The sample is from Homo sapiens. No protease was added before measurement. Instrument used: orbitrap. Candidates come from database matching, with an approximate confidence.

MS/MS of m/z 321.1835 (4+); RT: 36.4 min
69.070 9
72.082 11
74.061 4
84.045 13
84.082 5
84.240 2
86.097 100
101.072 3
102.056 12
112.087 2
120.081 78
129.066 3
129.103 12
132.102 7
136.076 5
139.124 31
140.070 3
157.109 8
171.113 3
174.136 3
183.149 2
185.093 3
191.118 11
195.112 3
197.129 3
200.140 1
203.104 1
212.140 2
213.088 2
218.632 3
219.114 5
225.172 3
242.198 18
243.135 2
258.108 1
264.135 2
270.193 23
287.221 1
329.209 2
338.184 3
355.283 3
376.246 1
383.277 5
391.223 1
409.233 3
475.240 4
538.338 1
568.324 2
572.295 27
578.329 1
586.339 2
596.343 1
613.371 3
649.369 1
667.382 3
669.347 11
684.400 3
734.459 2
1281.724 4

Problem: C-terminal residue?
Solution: Tyrosine (Y)

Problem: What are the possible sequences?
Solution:
1) RIIETPPHRY: 0.99

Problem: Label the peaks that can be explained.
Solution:
ion	m/z
imm(T)	74.06
imm(E-18)	84.05
imm(L/I)	86.10
imm(E)	102.06
imm(R-17)	112.09
imm(Y)	136.08
internal PP	195.11
a2	242.20
internal IE	243.14
b2	270.19
y2	338.18
a3	355.28
b3	383.28
internal PHR	391.22
y3	475.24
y4	572.30
b5-17	596.34
b5	613.37
y5	669.35